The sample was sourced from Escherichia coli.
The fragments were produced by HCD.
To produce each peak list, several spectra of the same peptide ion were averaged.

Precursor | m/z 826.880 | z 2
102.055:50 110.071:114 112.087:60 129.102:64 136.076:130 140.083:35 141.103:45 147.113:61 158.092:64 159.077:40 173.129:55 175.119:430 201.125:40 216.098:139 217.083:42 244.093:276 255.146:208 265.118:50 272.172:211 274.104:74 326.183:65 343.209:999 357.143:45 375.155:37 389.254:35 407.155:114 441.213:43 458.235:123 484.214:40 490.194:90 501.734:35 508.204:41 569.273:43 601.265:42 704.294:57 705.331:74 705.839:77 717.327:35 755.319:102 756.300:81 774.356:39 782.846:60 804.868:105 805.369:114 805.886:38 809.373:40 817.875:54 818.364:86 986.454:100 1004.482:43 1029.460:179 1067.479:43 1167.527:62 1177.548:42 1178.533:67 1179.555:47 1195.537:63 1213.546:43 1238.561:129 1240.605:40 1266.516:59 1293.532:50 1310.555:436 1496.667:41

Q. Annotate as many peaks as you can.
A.
mz,ion
175.119,y1
272.172,y2
343.209,y3
458.235,y4
705.331,y13²⁺
244.093,b2
407.155,b3
508.204,b4
805.369,b7
1195.537,b11
1310.555,b12
158.092,y1-NH3
255.146,y2-NH3
326.183,y3-NH3
441.213,y4-NH3
1029.460,y10-NH3
490.194,b4-H2O
1293.532,b12-NH3
216.098,a2
1167.527,a11
817.875,prec-H2O²⁺
818.364,prec-NH3²⁺
173.129,internal TV-CO
201.125,internal TV
265.118,internal YT
102.055,imm(E)
112.087,imm(R-NH3)
136.076,imm(Y)
705.839,y13²⁺ iso1

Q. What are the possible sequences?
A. NEYTVPTAPAEDAPR with a sodium ion in place of a proton (+21.982 Da); the site is not settled (99%)

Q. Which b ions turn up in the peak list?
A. b2, b3, b4, b7, b11 and b12.